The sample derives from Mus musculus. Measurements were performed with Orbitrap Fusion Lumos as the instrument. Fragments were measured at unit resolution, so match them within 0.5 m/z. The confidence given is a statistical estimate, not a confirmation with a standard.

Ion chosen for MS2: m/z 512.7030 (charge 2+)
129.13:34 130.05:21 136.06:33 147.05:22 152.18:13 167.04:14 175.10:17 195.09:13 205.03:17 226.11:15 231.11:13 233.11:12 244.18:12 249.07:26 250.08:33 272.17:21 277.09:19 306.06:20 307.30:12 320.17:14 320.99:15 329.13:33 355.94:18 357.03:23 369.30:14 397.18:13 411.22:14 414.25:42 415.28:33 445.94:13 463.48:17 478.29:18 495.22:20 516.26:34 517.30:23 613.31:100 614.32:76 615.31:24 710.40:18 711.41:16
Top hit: ES(+79.97)PDTNGPK
Assignment confidence: good
Not ruled out: ESPDT(+79.97)NGPK (speculative)
Localization is not certain.
Calculated mass: 1023.3910 Da | Precursor error: +0.4 ppm | Protein match: A-kinase anchor protein 12 (Akap12, Q9WTQ5) | Protein positions: 1644-1652 | Precursor neutral mass: 1023.391 Da | Order not fixed by the main ion series: E1-D4, T5-G7
Peak assignments for the first candidate: [(147.05, "y1"), (244.18, "y2"), (516.26, "y5"), (129.13, "y1-H2O"), (226.11, "y2-H2O"), (411.22, "b4-H3PO4")]